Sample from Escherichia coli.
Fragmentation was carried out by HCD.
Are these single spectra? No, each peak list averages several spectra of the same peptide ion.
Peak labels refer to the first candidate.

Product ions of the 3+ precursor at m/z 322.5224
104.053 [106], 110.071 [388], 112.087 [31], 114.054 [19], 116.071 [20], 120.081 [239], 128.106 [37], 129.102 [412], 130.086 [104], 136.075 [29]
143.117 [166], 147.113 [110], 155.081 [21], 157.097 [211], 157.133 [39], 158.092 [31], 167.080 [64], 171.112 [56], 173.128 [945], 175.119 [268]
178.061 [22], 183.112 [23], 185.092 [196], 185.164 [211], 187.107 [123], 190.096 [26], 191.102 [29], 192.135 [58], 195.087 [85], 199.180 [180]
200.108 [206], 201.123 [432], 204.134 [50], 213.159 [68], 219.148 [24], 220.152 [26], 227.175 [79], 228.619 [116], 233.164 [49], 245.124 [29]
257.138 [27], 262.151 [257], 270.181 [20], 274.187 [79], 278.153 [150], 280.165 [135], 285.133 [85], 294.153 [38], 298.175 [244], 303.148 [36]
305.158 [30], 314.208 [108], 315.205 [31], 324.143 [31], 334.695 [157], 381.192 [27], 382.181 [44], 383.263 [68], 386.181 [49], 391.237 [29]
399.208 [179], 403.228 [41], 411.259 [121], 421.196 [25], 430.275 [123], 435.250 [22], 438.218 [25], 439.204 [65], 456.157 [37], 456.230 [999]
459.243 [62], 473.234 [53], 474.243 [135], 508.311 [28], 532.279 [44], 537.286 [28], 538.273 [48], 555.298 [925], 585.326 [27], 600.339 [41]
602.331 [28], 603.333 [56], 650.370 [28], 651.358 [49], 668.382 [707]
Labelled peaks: 175.119 (y1 +R); 262.151 (y2 +S); 399.208 (y3 +H); 200.108 (y3(2+)); 456.230 (y4 +G); 228.619 (y4(2+)); 555.298 (y5 +V); 278.153 (y5(2+)); 668.382 (y6 +I); 334.695 (y6(2+)); 391.237 (y7(2+) +I); 185.092 (b2 +PS); 298.175 (b3 +I); 411.259 (b4 +I); 158.092 (y1-17); 245.124 (y2-17); 381.192 (y3-18); 382.181 (y3-17); 191.102 (y3-18(2+)); 438.218 (y4-18); 439.204 (y4-17); 537.286 (y5-18); 538.273 (y5-17); 650.370 (y6-18); 651.358 (y6-17); 167.080 (b2-18); 280.165 (b3-18); 157.097 (a2); 270.181 (a3); 383.263 (a4); 173.128 (internal SI-28); 183.112 (internal SI-18); 185.164 (internal IV-28); 195.087 (internal GH); 199.180 (internal II-28); 201.123 (internal SI); 213.159 (internal IV); 227.175 (internal II); 294.153 (internal VGH); 314.208 (internal SII); 110.071 (H immonium); 112.087 (R-17 immonium); 315.205 (internal SII iso1)
Call: PSIIVGHSR
Confidence: 0.99
Mods: none; Elemental formula: C42H72N14O12; Cleavages seen: 7 of 8; Order taken from the database: P1-S2